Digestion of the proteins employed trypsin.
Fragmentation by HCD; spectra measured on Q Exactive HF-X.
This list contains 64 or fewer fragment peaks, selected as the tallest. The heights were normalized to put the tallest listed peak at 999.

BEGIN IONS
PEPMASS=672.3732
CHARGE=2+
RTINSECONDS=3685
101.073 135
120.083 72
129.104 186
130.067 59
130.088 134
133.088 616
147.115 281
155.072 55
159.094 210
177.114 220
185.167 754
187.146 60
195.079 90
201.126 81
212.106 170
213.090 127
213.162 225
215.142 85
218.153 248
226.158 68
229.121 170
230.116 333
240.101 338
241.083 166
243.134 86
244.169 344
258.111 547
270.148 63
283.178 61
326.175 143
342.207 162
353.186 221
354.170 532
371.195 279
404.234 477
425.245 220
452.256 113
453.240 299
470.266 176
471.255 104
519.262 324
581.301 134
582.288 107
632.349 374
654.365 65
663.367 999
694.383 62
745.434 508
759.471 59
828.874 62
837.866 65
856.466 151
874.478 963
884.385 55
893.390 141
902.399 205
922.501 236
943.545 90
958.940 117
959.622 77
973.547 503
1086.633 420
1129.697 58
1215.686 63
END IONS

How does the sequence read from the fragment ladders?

Precursor record: m/z 672.3732 | charge 2+ | neutral mass 1342.732 Da.

Start at 19.018 (water plus a proton) and follow the y series from the C-terminus:
y1 147.115: +128.097 = K
y2 218.153: +71.038 = A
y3 404.234: +186.081 = W
y4 519.262: +115.028 = D
y5 632.349: +113.087 = L/I
y6 745.434: +113.085 = L/I
y7 874.478: +129.044 = E
y8 973.547: +99.069 = V
y9 1086.633: +113.086 = L/I
y10 1215.686: +129.053 = E
From the last y ion to the intact peptide (MH+): 128.05 = Q

We read the b series from the N-terminus, starting from a proton (1.007):
b2 258.111: +257.104 = a gap that fits A + W, or E + Q (order open)
b3 371.195: +113.084 = L/I
b4 470.266: +99.071 = V

For the matched peptide, QELVELLDWAK, the calculated mass is 1342.713 Da. The masses do not tell L from I, so that choice is not read from the ladders.

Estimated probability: 99%
Peak annotations: a1 = 101.07, y1-H2O = 129.10, y1-NH3 = 130.09, y1 = 147.12, immonium W = 159.09, internal LV-CO = 185.17, y2-NH3 = 201.13, internal LV = 213.16, y2 = 218.15, internal VE = 229.12, a2 = 230.12, b2-H2O = 240.10, b2-NH3 = 241.08, b2 = 258.11, internal ELV = 342.21, b3-H2O = 353.19, b3-NH3 = 354.17, b3 = 371.20, y3 = 404.23, b4-H2O = 452.26, b4-NH3 = 453.24, b4 = 470.27, y4 = 519.26, b5-H2O = 581.30, b5-NH3 = 582.29, y5 = 632.35, p-H2O++ = 663.37, b6-H2O = 694.38, y6 = 745.43, y7-H2O = 856.47, y7 = 874.48, b8-H2O = 922.50, y8 = 973.55, y9 = 1086.63, y10 = 1215.69